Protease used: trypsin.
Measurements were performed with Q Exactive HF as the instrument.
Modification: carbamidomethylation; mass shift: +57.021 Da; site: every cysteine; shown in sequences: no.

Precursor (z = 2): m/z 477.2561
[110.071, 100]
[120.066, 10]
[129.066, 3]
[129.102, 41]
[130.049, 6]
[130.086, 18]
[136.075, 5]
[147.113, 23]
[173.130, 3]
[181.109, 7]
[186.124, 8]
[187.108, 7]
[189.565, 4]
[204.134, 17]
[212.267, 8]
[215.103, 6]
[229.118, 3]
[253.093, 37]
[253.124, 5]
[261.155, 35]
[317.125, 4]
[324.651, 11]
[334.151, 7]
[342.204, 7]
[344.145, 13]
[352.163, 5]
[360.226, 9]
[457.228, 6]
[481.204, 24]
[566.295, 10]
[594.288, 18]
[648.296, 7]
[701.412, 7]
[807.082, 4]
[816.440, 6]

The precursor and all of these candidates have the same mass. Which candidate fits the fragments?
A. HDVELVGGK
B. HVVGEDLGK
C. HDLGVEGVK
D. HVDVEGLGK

A fits best.

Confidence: high, 99%
Peak annotations: 147.11 -> y1; 204.13 -> y2; 261.16 -> y3; 360.23 -> y4; 701.41 -> y7; 816.44 -> y8; 253.09 -> b2; 352.16 -> b3; 481.20 -> b4; 594.29 -> b5; 129.10 -> y1-H2O; 130.09 -> y1-NH3; 186.12 -> y2-H2O; 187.11 -> y2-NH3; 342.20 -> y7-H2O^2; 334.15 -> b3-H2O; 566.30 -> a5; 215.10 -> int DV; 229.12 -> int VE; 344.15 -> int DVE; 457.23 -> int DVEL; 110.07 -> immonium H